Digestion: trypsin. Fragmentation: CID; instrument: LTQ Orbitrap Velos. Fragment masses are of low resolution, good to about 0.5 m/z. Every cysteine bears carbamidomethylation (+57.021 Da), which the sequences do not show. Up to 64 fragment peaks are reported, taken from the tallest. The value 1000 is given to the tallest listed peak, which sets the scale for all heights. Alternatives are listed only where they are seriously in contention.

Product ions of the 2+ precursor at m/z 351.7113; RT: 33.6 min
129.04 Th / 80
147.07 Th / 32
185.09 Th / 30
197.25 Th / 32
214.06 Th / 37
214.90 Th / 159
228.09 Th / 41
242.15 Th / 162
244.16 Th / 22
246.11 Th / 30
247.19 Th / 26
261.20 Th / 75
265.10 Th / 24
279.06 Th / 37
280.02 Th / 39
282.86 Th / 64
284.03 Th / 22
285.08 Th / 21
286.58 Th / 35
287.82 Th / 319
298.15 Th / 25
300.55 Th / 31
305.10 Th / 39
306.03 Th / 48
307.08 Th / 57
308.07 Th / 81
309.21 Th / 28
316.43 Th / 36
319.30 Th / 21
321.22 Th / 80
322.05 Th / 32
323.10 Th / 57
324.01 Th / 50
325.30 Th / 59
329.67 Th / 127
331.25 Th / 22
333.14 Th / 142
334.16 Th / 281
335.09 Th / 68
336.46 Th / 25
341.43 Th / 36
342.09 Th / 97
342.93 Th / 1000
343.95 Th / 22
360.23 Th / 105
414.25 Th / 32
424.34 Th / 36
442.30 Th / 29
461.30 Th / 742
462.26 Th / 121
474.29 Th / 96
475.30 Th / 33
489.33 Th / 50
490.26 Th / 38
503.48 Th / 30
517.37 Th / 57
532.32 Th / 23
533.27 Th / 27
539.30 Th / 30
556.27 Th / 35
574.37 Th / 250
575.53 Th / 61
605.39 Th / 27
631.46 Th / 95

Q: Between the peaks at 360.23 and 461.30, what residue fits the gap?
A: The interval measures 101.07 and matches threonine (T), residue mass 101.05.

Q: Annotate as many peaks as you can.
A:
| m/z | ion |
|---|---|
| 129.04 | b(2) |
| 147.07 | y(1) |
| 242.15 | b(3) |
| 244.16 | y(2)-NH3 |
| 261.20 | y(2) |
| 287.82 | y(5)^2 |
| 342.93 | prec-H2O^2 |
| 360.23 | y(3) |
| 424.34 | b(5)-H2O |
| 442.30 | b(5) |
| 461.30 | y(4) |
| 462.26 | y(4) M+1 |
| 539.30 | b(6)-NH3 |
| 574.37 | y(5) |
| 575.53 | y(5) M+1 |
| 631.46 | y(6) |

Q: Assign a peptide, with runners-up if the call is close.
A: AGITVNK (prob. 0.99)

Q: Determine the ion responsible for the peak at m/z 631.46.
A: m/z: 631.46 | Ion: y(6) | Description: the last 6 residues (GITVNK), charge 1+

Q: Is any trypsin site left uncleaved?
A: There are none.

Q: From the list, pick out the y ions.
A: y1, y2, y3, y4, y5 and y6.

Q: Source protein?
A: Serine hydroxymethyltransferase (glyA, Q1D345), residues 337 to 343.